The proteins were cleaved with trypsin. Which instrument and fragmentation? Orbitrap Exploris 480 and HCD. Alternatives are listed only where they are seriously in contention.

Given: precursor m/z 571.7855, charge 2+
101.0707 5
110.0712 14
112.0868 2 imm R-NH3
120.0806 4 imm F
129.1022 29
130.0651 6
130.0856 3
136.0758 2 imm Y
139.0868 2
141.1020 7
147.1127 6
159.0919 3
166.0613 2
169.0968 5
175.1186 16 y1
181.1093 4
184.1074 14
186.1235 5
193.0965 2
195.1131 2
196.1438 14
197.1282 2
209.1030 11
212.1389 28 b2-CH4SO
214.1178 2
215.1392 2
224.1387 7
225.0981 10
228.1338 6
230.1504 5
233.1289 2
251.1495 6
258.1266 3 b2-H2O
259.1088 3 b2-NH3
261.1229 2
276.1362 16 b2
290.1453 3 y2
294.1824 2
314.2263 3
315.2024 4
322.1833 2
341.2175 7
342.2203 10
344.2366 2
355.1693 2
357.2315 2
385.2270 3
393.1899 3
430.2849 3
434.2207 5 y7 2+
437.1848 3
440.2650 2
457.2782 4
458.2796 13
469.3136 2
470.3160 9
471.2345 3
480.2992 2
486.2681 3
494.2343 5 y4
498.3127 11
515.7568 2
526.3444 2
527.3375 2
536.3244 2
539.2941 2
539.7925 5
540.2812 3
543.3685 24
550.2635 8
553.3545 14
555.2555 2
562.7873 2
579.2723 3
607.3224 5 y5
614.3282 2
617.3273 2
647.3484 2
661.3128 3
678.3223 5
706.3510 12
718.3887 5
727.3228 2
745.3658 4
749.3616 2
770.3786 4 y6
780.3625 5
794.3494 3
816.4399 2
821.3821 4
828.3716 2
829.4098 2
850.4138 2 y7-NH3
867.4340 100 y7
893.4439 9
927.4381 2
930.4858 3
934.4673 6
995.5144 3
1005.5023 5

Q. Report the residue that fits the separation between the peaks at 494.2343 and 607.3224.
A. The gap equals 113.0881 and corresponds to leucine or isoleucine (L/I), which has a residue mass of 113.0841.

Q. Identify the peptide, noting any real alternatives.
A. M[+15.9949]KPYIFGDR
How sure: almost certain, 99%
Probably mixed in: HAIDPATFDR [z=2] - b2 209.1030, b7 706.3510, y7 821.3821, y8 934.4673, y9 1005.5023